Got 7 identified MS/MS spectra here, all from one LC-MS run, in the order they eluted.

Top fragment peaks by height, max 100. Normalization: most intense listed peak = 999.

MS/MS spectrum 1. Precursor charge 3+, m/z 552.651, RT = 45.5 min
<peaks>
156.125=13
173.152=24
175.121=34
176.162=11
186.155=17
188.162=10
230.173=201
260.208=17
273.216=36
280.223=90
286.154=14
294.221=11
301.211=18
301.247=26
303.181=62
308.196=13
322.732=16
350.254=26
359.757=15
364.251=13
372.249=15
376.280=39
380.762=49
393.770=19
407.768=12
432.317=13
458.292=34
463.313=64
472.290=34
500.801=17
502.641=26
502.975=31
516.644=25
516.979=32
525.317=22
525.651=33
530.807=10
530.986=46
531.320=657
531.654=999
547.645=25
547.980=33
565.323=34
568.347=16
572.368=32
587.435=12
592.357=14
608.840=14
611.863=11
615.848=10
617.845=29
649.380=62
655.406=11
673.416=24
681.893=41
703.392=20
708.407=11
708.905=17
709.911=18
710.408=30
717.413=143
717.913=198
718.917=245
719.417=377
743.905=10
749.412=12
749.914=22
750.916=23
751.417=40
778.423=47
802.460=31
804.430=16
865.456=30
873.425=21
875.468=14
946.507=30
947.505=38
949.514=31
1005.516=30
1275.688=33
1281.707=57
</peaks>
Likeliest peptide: [TMT6plex]-K[TMT6plex]GM[Oxidation]SEGESK[TMT6plex]
Conf.: strong, 90%
Cleavages seen: 8 of 8
Observed mass: 1654.931 Da
Explained peaks: 376.280: y1 | 463.313: y2 | 592.357: y3 | 649.380: y4 | 778.423: y5 | 865.456: y6 | 587.435: b1 | 294.221: b1^2 | 322.732: b2^2 | 1005.516: y8-CH4SO | 531.320: precursor-CH4SO^3 | 230.173: tag ion | 531.654: precursor-CH4SO^3 iso1

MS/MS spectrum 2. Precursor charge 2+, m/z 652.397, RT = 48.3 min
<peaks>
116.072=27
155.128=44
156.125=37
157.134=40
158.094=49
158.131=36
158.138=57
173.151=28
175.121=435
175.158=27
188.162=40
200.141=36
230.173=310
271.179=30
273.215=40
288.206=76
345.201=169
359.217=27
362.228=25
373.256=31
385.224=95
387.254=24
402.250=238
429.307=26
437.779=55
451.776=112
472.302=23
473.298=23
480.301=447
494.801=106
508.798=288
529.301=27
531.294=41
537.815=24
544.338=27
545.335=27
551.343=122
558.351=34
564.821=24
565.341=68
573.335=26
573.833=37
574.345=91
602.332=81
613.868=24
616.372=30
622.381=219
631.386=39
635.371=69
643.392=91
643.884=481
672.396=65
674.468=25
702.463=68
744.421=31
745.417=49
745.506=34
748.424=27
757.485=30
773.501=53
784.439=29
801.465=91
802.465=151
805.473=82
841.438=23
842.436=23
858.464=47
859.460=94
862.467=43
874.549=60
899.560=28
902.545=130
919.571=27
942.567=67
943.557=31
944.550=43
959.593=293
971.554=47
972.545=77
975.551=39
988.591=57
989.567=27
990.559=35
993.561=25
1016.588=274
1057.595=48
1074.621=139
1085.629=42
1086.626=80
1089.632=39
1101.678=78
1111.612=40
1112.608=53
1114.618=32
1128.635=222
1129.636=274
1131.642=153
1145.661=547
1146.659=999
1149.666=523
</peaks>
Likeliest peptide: [TMT6plex]-DK[TMT6plex]AENIR
Conf.: very strong, 99%
Cleavages seen: 6 of 6
Observed mass: 1302.779 Da
Explained peaks: 175.121: y1 | 288.206: y2 | 402.250: y3 | 531.294: y4 | 602.332: y5 | 959.593: y6 | 480.301: y6^2 | 345.201: b1 | 702.463: b2 | 773.501: b3 | 902.545: b4 | 451.776: b4^2 | 1016.588: b5 | 508.798: b5^2 | 565.341: b6^2 | 158.094: y1-NH3 | 271.179: y2-NH3 | 385.224: y3-NH3 | 942.567: y6-NH3 | 674.468: a2 | 745.506: a3 | 874.549: a4 | 988.591: a5 | 643.392: precursor-H2O^2 | 643.884: precursor-NH3^2 | 558.351: int(K[TMT6plex]AE) | 672.396: int(K[TMT6plex]AEN) | 230.173: tag ion

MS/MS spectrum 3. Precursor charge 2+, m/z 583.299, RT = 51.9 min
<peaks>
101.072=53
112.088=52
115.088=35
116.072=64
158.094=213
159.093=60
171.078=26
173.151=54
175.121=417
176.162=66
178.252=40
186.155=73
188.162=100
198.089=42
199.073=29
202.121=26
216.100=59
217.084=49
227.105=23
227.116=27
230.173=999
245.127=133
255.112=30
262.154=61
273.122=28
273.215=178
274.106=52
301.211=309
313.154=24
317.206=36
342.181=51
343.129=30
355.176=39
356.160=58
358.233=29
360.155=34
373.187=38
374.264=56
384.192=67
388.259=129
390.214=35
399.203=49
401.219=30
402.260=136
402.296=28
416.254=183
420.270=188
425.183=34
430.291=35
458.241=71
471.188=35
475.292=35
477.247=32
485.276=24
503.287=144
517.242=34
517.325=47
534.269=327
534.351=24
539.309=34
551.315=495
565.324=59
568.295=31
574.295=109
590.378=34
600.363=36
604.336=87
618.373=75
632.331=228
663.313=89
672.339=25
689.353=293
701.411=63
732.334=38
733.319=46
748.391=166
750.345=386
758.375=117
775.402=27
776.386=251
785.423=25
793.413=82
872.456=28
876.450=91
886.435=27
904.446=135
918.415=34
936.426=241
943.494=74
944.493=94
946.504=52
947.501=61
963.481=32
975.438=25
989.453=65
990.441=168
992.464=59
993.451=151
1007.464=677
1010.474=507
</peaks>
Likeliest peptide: [TMT6plex]-WSEGSQSR
Conf.: very strong, 99%
Cleavages seen: 7 of 7
Observed mass: 1164.583 Da
Explained peaks: 175.121: y1 | 262.154: y2 | 390.214: y3 | 477.247: y4 | 534.269: y5 | 663.313: y6 | 750.345: y7 | 416.254: b1 | 503.287: b2 | 632.331: b3 | 689.353: b4 | 776.386: b5 | 904.446: b6 | 158.094: y1-NH3 | 245.127: y2-NH3 | 373.187: y3-NH3 | 517.242: y5-NH3 | 732.334: y7-H2O | 733.319: y7-NH3 | 485.276: b2-H2O | 758.375: b5-H2O | 886.435: b6-H2O | 388.259: a1 | 475.292: a2 | 604.336: a3 | 748.391: a5 | 876.450: a6 | 574.295: precursor-H2O^2 | 255.112: int(GSQ-H2O) | 273.122: int(GSQ) | 274.106: int(SEG) | 360.155: int(GSQS) | 101.072: Imm-Q | 112.088: Imm-R-NH3 | 159.093: Imm-W | 230.173: tag ion

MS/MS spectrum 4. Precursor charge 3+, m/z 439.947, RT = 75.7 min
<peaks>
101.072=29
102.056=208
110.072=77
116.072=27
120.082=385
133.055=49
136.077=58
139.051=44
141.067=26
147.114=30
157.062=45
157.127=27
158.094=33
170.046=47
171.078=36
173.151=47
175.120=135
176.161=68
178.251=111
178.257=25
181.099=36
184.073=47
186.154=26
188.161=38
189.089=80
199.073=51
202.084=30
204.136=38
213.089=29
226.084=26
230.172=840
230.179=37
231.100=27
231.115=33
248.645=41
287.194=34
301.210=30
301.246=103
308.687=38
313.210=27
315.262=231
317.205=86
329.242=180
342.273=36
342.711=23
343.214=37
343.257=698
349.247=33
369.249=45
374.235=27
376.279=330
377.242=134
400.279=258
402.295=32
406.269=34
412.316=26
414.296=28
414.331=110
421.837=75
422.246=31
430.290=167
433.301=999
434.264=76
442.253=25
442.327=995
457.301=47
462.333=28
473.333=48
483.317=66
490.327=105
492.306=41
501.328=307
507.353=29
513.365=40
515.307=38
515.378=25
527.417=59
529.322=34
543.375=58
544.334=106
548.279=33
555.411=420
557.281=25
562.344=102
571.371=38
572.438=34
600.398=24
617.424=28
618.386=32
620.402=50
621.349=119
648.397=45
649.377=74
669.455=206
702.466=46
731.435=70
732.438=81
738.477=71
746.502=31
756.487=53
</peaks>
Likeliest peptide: [TMT6plex]-IVLNSEGK[TMT6plex]
Conf.: very strong, 99%
Cleavages seen: 7 of 7
Observed mass: 1316.819 Da
Explained peaks: 376.279: y1 | 433.301: y2 | 562.344: y3 | 649.377: y4 | 343.257: b1 | 442.327: b2 | 555.411: b3 | 669.455: b4 | 756.487: b5 | 544.334: y3-H2O | 738.477: b5-H2O | 315.262: a1 | 414.331: a2 | 527.417: a3 | 184.073: int(NS-H2O) | 202.084: int(NS) | 102.056: Imm-E | 230.172: tag ion

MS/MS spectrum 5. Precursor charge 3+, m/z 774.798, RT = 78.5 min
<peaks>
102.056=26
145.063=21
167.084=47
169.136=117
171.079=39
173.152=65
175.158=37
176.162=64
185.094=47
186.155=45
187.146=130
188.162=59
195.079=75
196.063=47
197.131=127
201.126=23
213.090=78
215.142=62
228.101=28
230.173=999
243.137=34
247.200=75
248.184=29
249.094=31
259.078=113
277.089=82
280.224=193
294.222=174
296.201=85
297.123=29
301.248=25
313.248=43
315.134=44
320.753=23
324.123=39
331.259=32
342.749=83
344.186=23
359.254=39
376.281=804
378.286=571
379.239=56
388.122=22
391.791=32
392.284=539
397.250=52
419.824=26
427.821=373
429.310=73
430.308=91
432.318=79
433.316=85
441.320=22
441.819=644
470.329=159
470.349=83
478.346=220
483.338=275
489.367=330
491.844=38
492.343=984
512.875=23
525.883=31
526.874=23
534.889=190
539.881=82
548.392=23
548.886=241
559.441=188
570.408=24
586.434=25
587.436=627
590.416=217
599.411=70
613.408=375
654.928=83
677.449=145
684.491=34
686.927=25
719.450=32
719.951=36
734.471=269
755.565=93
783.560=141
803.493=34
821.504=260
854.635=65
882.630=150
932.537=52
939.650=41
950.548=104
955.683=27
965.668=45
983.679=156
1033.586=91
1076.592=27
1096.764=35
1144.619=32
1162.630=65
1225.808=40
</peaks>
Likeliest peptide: [TMT6plex]-K[TMT6plex]PVVTIEM[Oxidation]ESGSTIK[TMT6plex]
Conf.: very strong, 99%
Cleavages seen: 14 of 14
Observed mass: 2321.372 Da
Explained peaks: 376.281: y1 | 489.367: y2 | 590.416: y3 | 677.449: y4 | 734.471: y5 | 821.504: y6 | 950.548: y7 | 587.436: b1 | 294.222: b1^2 | 684.491: b2 | 342.749: b2^2 | 783.560: b3 | 392.284: b3^2 | 882.630: b4 | 441.819: b4^2 | 983.679: b5 | 492.343: b5^2 | 1096.764: b6 | 548.886: b6^2 | 1225.808: b7 | 613.408: b7^2 | 686.927: b8^2 | 359.254: y1-NH3 | 803.493: y6-H2O | 932.537: y7-H2O | 1033.586: y8-CH4SO | 1162.630: y9-CH4SO | 965.668: b5-H2O | 483.338: b5-H2O^2 | 539.881: b6-H2O^2 | 559.441: a1 | 755.565: a3 | 854.635: a4 | 955.683: a5 | 145.063: int(SG) | 169.136: int(PV-CO) | 187.146: int(TI-CO) | 197.131: int(PV) | 201.126: int(VT) | 215.142: int(TI) | 243.137: int(IE) | 249.094: int(EM[Oxidation]-CO) | 259.078: int(EM[Oxidation]-H2O) | 277.089: int(EM[Oxidation]) | 296.201: int(PVV) | 344.186: int(TIE) | 397.250: int(PVVT) | 102.056: Imm-E | 230.173: tag ion

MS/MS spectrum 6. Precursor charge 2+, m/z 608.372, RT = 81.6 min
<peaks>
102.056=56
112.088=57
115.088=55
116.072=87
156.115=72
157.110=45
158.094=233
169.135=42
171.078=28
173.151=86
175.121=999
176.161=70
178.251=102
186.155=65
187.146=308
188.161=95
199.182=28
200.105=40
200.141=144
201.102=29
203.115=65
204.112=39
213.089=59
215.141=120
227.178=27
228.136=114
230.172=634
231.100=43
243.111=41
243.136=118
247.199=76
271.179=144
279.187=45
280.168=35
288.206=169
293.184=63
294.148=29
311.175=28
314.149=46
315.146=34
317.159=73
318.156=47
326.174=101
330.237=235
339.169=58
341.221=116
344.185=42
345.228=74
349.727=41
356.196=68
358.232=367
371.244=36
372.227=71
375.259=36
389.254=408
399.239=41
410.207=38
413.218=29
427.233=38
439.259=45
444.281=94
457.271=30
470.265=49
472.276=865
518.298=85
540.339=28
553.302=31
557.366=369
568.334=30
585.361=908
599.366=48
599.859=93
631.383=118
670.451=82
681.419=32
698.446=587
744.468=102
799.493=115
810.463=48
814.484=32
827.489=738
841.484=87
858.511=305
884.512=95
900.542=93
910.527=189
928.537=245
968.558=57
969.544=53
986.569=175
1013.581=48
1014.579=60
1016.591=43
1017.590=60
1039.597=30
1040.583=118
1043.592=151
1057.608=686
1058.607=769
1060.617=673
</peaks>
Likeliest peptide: [TMT6plex]-QNLLETIR
Conf.: very strong, 99%
Cleavages seen: 7 of 7
Observed mass: 1214.729 Da
Explained peaks: 175.121: y1 | 288.206: y2 | 389.254: y3 | 518.298: y4 | 631.383: y5 | 744.468: y6 | 858.511: y7 | 358.232: b1 | 472.276: b2 | 585.361: b3 | 698.446: b4 | 827.489: b5 | 928.537: b6 | 157.110: y1-H2O | 158.094: y1-NH3 | 271.179: y2-NH3 | 371.244: y3-H2O | 372.227: y3-NH3 | 841.484: y7-NH3 | 568.334: b3-NH3 | 681.419: b4-NH3 | 810.463: b5-NH3 | 910.527: b6-H2O | 330.237: a1 | 444.281: a2 | 557.366: a3 | 670.451: a4 | 799.493: a5 | 900.542: a6 | 599.366: precursor-H2O^2 | 599.859: precursor-NH3^2 | 187.146: int(TI-CO) | 199.182: int(LL-CO) | 200.141: int(NL-CO) | 213.089: int(ET-H2O) | 215.141: int(TI) | 227.178: int(LL) | 228.136: int(NL) | 231.100: int(ET) | 243.136: int(LE) | 326.174: int(LET-H2O) | 341.221: int(NLL) | 344.185: int(LET) | 457.271: int(LLET) | 470.265: int(NLLE) | 102.056: Imm-E | 112.088: Imm-R-NH3 | 230.172: tag ion

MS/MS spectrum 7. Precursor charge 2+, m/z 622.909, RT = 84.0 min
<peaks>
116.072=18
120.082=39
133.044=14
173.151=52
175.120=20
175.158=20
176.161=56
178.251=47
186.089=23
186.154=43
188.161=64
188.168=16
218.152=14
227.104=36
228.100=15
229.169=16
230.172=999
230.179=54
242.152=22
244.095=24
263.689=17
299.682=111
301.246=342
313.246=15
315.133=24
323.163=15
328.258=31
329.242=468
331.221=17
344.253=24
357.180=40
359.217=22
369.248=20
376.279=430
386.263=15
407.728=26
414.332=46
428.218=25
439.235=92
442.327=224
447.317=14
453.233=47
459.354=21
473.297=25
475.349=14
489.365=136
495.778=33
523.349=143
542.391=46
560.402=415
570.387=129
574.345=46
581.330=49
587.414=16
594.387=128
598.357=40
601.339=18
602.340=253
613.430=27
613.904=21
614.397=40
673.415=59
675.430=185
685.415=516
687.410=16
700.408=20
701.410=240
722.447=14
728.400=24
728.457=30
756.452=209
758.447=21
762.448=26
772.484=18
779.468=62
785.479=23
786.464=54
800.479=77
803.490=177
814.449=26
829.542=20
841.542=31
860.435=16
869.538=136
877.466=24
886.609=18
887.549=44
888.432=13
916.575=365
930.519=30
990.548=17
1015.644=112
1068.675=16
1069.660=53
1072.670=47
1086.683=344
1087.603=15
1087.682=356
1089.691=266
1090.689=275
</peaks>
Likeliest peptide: [TMT6plex]-VLQDALK[TMT6plex]
Conf.: very strong, 99%
Cleavages seen: 6 of 6
Observed mass: 1243.803 Da
Explained peaks: 376.279: y1 | 489.365: y2 | 560.402: y3 | 675.430: y4 | 803.490: y5 | 916.575: y6 | 329.242: b1 | 442.327: b2 | 570.387: b3 | 685.415: b4 | 756.452: b5 | 869.538: b6 | 785.479: y5-H2O | 786.464: y5-NH3 | 301.246: a1 | 414.332: a2 | 542.391: a3 | 728.457: a5 | 841.542: a6 | 613.904: precursor-H2O^2 | 614.397: precursor-NH3^2 | 242.152: int(LQ) | 244.095: int(QD) | 315.133: int(QDA) | 357.180: int(LQD) | 428.218: int(LQDA) | 230.172: tag ion

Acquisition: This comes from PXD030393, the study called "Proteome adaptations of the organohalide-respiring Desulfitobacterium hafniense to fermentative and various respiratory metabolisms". Species of origin: Desulfitobacterium hafniense DCB-2. The sample: strain: DCB-2; material: cells; extract: OFF-Gel peptide fraction; fraction: 07. Enzyme: trypsin. The fragmentation method was HCD, and the measurements were made on Orbitrap Fusion Lumos.